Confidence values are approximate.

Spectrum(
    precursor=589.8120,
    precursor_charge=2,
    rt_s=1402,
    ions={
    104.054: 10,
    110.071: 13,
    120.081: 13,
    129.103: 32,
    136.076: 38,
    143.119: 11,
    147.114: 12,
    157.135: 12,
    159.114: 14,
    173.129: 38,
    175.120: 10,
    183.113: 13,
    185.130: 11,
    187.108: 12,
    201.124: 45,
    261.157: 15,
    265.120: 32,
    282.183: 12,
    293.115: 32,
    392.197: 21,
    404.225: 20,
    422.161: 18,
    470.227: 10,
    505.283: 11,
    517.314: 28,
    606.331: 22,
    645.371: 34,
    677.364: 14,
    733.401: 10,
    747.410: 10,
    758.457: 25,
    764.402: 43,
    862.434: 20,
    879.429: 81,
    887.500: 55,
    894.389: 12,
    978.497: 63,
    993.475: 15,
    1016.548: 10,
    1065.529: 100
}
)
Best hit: ISVDSATLMNK
Confidence: almost certain, 99%
Other candidates: none in contention
Modified residues: none
Chemical formula: C49H87N13O18S
Theoretical neutral mass: 1177.6013 Da
Explained intensity: 56%
Bonds covered: 10 of 10
Source protein: 1-deoxy-D-xylulose 5-phosphate reductoisomerase (dxr, A0A4P6HPA3)
Peak annotations: {"104.054": "immonium M", "129.103": "y1-H2O", "147.114": "y1", "159.114": "internal SV-CO", "173.129": "a2", "183.113": "b2-H2O", "187.108": "internal SV", "201.124": "b2", "261.157": "y2", "282.183": "b3-H2O", "392.197": "y3", "505.283": "y4", "606.331": "y5", "677.364": "y6", "764.402": "y7", "879.429": "y8", "978.497": "y9", "1065.529": "y10"}
Likely interfering peptide: YEELQITAGR (2+), giving y1 175.120, b2 293.115, y4 404.225, b3 422.161, y5 517.314, y6 645.371, y7 758.457, y8 887.500, y9 1016.548

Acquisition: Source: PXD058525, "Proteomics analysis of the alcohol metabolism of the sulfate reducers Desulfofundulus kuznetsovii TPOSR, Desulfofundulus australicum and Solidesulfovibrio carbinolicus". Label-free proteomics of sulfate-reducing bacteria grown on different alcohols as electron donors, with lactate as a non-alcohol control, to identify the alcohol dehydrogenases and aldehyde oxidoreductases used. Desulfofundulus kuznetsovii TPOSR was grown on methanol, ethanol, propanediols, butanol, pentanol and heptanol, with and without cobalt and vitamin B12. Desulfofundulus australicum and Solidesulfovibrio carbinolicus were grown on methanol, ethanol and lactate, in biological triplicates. Recorded for this sample: material: cells; genotype: wild type; treatment: electron donor: methanol; dose: 20 mM; medium: sulfate basal medium with cobalt and vitamin B12; time: mid-exponential phase. The protein sample was treated with trypsin for digestion. Run on Orbitrap Exploris 480, fragmented with HCD.